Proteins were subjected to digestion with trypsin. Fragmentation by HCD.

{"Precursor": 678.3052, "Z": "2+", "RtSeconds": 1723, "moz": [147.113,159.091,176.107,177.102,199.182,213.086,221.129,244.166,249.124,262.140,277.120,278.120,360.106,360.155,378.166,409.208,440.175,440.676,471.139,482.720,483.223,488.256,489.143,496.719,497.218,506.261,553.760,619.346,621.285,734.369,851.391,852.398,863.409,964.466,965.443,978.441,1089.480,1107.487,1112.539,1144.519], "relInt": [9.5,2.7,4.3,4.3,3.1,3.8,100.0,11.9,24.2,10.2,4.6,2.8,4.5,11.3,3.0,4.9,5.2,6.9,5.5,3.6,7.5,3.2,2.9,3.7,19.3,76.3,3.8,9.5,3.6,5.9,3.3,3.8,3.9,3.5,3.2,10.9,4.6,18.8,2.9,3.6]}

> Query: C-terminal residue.
Lysine, i.e. K.

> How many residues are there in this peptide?
11 amino acid residues.

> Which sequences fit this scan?
TFEDEDIPFDK
Certainty: 0.99

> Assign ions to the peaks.
- y1, 147.113
- a2, 221.129
- b2, 249.124
- y2, 262.140
- internal FE, 277.120
- internal DED, 360.106
- b3-H2O, 360.155
- b3, 378.166
- y3, 409.208
- y4-H2O, 488.256
- internal EDED, 489.143
- y4, 506.261
- y5, 619.346
- y6, 734.369
- y7, 863.409
- y8, 978.441
- y9-H2O, 1089.480
- y9, 1107.487